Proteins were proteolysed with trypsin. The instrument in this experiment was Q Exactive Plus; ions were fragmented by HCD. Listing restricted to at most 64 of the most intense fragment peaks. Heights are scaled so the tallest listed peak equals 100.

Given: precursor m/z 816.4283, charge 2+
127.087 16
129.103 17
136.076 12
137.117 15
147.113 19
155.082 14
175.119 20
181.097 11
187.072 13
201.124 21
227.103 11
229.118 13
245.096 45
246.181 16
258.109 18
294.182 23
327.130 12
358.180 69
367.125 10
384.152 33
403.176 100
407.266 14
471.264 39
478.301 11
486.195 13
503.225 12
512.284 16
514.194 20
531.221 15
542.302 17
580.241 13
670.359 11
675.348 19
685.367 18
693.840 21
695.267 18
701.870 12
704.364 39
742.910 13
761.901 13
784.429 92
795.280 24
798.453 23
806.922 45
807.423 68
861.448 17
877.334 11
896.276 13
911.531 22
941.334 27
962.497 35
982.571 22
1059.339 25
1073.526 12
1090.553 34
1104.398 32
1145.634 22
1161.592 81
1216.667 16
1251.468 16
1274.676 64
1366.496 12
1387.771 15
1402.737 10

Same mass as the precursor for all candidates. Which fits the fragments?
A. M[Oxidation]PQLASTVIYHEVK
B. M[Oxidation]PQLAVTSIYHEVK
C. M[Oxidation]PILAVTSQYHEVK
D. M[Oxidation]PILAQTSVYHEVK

Answer: D
In terms of matched b and y ions, the counts are 8 for A, 8 for B, 14 for C and 17 for D.

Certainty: 99%
Fragment ions: y1 147.113, y2 246.181, y4 512.284, y5 675.348, y7 861.448, y8 962.497, y9 1090.553, y10 1161.592, y11 1274.676, y12 1387.771, y13²⁺ 742.910, b2 245.096, b3 358.180, b4 471.264, b5 542.302, b6 670.359, b12²⁺ 693.840, y1-H2O 129.103, y9-NH3 1073.526, b2-CH4SO 181.097, b3-CH4SO 294.182, b4-CH4SO 407.266, b5-CH4SO 478.301, prec-CH4SO²⁺ 784.429, prec-H2O²⁺ 807.423, EV-CO internal 201.124, EV internal 229.118, immonium Y 136.076